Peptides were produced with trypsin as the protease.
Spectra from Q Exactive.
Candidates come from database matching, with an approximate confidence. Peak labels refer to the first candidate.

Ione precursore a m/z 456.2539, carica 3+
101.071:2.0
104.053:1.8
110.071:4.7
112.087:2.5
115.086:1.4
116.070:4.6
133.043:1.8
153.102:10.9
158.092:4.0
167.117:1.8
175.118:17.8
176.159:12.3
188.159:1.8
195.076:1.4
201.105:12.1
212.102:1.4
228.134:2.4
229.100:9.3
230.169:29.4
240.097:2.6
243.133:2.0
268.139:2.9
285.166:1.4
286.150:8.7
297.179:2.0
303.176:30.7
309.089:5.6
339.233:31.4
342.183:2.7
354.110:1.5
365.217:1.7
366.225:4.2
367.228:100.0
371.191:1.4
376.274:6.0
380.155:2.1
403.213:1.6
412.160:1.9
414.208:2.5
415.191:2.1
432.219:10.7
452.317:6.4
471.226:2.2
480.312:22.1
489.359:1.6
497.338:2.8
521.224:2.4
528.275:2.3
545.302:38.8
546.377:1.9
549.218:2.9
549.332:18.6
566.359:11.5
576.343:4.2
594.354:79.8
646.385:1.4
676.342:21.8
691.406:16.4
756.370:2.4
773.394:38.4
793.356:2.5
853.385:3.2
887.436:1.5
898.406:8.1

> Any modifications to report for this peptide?
Yes, the peptide has a TMT 6/10/11-plex tag on the N-terminus.

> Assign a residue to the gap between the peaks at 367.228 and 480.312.
That is a gap of 113.084, so it matches leucine or isoleucine (L/I) (residue mass 113.084).

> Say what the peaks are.
  175.118 y1
  303.176 y2
  432.219 y3
  545.302 y4
  676.342 y5
  773.394 y6
  887.436 y7
  367.228 b1
  480.312 b2
  594.354 b3
  691.406 b4
  158.092 y1-NH3
  285.166 y2-H2O
  286.150 y2-NH3
  414.208 y3-H2O
  415.191 y3-NH3
  528.275 y4-NH3
  756.370 y6-NH3
  576.343 b3-H2O
  403.213 b5-NH3 2+
  339.233 a1
  452.317 a2
  566.359 a3
  201.105 internal-PM-CO
  212.102 internal-NP
  228.134 internal-IN
  229.100 internal-PM
  243.133 internal-LE
  342.183 internal-PML
  371.191 internal-LEQ
  471.226 internal-PMLE
  101.071 immonium Q
  104.053 immonium M
  110.071 immonium H
  112.087 immonium R-NH3
  230.169 intact tag

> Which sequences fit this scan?
(tmt)-HINPMLEQR (confidence 0.99)

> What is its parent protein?
Dihydrolipoamide acetyltransferase component of pyruvate dehydrogenase complex (NEMVEDRAFT_v1g90374, A7RQN7), residues 224 to 232.